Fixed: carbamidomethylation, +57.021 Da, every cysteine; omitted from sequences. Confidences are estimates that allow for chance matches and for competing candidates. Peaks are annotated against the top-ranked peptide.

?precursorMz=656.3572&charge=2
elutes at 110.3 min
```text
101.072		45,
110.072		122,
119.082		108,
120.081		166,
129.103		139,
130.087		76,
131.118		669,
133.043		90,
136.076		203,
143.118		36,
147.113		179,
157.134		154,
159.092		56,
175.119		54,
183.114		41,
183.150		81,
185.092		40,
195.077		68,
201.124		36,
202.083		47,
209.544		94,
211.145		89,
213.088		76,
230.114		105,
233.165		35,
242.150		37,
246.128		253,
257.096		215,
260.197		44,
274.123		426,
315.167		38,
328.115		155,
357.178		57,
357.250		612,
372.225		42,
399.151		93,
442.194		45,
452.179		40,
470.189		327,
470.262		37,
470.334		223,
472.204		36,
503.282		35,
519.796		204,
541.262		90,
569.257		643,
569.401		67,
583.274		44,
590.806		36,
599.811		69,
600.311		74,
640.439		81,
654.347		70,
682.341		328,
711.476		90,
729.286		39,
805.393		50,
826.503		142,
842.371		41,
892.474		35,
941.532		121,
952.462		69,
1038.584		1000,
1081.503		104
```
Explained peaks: 147.113: y1, 260.197: y2, 357.250: y3, 470.334: y4, 569.401: y5, 640.439: y6, 711.476: y7, 826.503: y8, 941.532: y9, 1038.584: y10, 519.796: y10²⁺, 599.811: y11²⁺, 274.123: b2, 842.371: b8, 129.103: y1-H2O, 130.087: y1-NH3, 590.806: y11-H2O²⁺, 246.128: a2, 183.150: int(IP-CO), 185.092: int(PD-CO), 211.145: int(IP), 213.088: int(PD), 242.150: int(AAV), 328.115: int(PDD), 357.178: int(DAAV), 399.151: int(PDDA), 470.189: int(PDDAA), 569.257: int(PDDAAV), 133.043: imm C(cam), 600.311: y11²⁺ iso1
Top hit: ICPDDAAVIPIK
Reliability: very high
Molecular formula: C58H98N14O18S; Calculated mass: 1310.6904 Da; Precursor error: +7.2 ppm; Matched intensity: 62%; Cleavages seen: 11 of 11; Taxon: Homo sapiens; Neutral mass: 1310.700 Da

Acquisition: The sample comes from Homo sapiens. Conditions of this sample: material: stimulated saliva; extract: LysC and trypsin digest; method: nano-LC C18 reversed phase, Q Exactive HF, top12 DDA HCD. Which fragmentation method? HCD.